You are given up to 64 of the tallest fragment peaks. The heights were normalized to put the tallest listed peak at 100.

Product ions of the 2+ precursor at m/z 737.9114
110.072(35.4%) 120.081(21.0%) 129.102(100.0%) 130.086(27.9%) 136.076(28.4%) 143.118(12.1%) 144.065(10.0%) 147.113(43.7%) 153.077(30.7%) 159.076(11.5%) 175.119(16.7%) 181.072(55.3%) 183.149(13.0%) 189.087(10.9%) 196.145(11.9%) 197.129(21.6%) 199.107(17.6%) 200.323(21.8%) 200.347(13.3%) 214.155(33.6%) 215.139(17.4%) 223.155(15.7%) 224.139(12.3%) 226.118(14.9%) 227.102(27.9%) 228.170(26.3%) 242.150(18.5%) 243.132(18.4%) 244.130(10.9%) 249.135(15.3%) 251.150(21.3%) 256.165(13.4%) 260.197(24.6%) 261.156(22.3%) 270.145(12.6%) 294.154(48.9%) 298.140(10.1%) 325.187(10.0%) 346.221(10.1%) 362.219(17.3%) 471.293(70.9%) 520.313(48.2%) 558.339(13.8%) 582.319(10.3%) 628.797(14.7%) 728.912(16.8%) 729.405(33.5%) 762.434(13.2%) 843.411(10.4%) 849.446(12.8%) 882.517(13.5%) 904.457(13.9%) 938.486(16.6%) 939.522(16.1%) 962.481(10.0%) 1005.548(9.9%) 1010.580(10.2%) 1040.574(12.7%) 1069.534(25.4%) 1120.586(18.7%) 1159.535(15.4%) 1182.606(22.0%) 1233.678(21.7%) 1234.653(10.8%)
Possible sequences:
- QLLDDKLEPYLK (prob. 99%)
Modified residues: none | Monoisotopic mass: 1473.8079 Da | Precursor error: +0.2 ppm | Bonds covered: 6 of 11 | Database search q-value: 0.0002 | From protein: Xaa-Pro dipeptidase (GEV33_007111, A0A8J6HBC0) | Position in protein: 344-355 | Species: Tenebrio molitor | Residues the ladder does not order: Q1-L2, D4-K6, L7-E8, P9-Y10
Fragment ions:
y1-H2O: 129.102
y1-NH3: 130.086
immonium Y: 136.076
y1: 147.113
a2: 214.155
b2-H2O: 224.139
b2: 242.150
y2: 260.197
y4: 520.313
precursor-H2O²⁺: 728.912
precursor-NH3²⁺: 729.405
y6: 762.434
b8-NH3: 938.486
y9: 1120.586
y10: 1233.678

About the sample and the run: The sample material stems from Tenebrio molitor. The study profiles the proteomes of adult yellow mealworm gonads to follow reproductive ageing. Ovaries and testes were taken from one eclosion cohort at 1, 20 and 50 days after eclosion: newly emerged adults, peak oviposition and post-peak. The sample: material: ovary; time: 1 days post-eclosion. Digestion protease: trypsin. Acquisition details: instrument Q Exactive HF, fragmentation HCD.